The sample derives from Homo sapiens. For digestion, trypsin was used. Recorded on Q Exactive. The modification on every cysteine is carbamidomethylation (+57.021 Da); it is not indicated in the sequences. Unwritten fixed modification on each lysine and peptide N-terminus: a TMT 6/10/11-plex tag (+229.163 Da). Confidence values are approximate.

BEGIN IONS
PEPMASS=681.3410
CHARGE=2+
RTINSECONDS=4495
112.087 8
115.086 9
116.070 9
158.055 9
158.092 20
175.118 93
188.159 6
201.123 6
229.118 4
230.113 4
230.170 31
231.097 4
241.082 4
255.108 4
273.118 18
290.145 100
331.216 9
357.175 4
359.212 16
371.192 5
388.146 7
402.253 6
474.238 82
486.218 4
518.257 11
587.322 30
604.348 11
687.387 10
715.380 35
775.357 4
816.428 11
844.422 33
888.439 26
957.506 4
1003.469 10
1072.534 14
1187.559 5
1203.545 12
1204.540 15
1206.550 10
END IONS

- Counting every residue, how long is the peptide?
  Its length is 9 residues.

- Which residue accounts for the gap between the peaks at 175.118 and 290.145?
  Spacing 115.027 -> aspartate (D), residue mass 115.027.

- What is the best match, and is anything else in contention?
  1. EDLQELN(deam)DR	99%

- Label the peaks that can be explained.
  112.087 -> Imm-R-NH3, 158.092 -> y1-NH3, 175.118 -> y1, 201.123 -> internal DL-CO, 229.118 -> internal DL, 230.170 -> cleaved tag, 273.118 -> y2-NH3, 290.145 -> y2, 331.216 -> a1, 357.175 -> internal DLQ, 359.212 -> b1, 371.192 -> internal LQE, 388.146 -> y3-NH3, 474.238 -> b2, 486.218 -> internal DLQE, 518.257 -> y4, 587.322 -> b3, 687.387 -> a4, 715.380 -> b4, 775.357 -> y6, 816.428 -> a5, 844.422 -> b5, 888.439 -> y7, 957.506 -> b6, 1003.469 -> y8, 1072.534 -> b7, 1187.559 -> b8

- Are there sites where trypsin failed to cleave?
  None present.

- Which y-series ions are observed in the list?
  y1, y2, y4, y6, y7 and y8.

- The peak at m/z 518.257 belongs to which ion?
  The peak at m/z 518.257 is the ion y4, which here means the last 4 residues (LNDR), charge 1+.